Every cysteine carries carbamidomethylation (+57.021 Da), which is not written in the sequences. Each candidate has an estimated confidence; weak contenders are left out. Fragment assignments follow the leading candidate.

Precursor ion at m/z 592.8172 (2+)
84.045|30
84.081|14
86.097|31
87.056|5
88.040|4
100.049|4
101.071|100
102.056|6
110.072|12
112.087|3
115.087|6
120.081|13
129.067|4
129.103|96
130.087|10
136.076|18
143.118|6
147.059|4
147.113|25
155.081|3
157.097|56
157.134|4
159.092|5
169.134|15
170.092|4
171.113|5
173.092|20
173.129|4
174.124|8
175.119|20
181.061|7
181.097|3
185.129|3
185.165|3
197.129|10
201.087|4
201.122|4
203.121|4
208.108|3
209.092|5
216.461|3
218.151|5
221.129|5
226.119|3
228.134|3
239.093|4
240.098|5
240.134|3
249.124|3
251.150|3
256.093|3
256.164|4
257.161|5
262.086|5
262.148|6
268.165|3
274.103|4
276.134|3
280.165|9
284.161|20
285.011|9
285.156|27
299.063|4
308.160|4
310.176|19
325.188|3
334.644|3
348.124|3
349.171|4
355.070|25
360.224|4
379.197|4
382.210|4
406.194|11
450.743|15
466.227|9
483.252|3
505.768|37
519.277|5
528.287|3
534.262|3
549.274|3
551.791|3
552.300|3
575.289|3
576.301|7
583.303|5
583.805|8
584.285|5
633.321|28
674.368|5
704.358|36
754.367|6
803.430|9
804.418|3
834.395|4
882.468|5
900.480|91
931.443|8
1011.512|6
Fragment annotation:
y1: 147.113
y3: 349.171
y4: 406.194
y5: 519.277
y6: 576.301
y7: 633.321
y8: 704.358
y9: 803.430
y10: 900.480
y10^2: 450.743
b2: 157.097
b3: 285.156
b4: 382.210
y1-NH3: 130.087
y7-H2O^2: 308.160
y10-H2O: 882.468
y11-NH3: 1011.512
y11-H2O^2: 505.768
a2: 129.103
a3: 257.161
int(AG): 129.067
int(VA-CO): 143.118
int(PV-CO): 169.134
int(VA): 171.113
int(PV): 197.129
int(QP): 226.119
int(VQ): 228.134
int(PVA): 268.165
int(VQP): 325.188
imm(Q-NH3): 84.045
imm(K-NH3): 84.081
imm(L/I): 86.097
imm(D): 88.040
imm(Q): 101.071
Matches:
  GVQPVAGGLGSDK (99%)
Elemental formula: C50H85N15O18; Theoretical neutral mass: 1183.6197 Da; Bond coverage: 10 of 12; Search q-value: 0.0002; Protein match: Protein binding protein, putative (Esi_0085_0074, D7G7T4); Species: Ectocarpus siliculosus; Order not shown by the fragments: G1-V2, S11-D12

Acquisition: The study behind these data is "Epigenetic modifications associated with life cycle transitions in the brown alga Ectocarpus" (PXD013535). The biological source of the sample is Ectocarpus siliculosus. Experimental condition: strain: Ec32; material: histones from isolated nuclei; extract: acid-extracted histones, SDS-PAGE gel band, protease digest. Digestion was done with trypsin. Instrument used: Q Exactive HF-X. Fragmentation used: HCD.